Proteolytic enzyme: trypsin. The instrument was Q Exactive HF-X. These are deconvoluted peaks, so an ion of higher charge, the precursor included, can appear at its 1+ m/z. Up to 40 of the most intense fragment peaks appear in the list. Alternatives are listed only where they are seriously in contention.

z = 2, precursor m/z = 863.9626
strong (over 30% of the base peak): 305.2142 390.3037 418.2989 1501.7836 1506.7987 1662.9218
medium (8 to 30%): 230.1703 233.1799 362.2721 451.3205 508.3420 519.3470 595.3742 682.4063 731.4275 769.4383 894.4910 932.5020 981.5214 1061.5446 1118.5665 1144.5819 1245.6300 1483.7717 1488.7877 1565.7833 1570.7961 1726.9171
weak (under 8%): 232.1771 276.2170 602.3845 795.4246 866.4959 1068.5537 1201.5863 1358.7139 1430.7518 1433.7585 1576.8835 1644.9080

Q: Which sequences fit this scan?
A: [TMTpro]-ITM[Oxidation]EYSSSGK[TMTpro]
Confidence: near certain

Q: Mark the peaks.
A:
intact tag 305.2142
a1 390.3037
b1 418.2989
y1 451.3205
y2 508.3420
b2 519.3470
y3 595.3742
b3-64 602.3845
y4 682.4063
b4-64 731.4275
y5 769.4383
b4 795.4246
b5-64 894.4910
y6 932.5020
b6-64 981.5214
y7 1061.5446
b7-64 1068.5537
y8-64 1144.5819
y9-64 1245.6300
p 1726.9171

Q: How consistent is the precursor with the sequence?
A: The calculated m/z comes out at 863.9625, for an error of +0.1 ppm.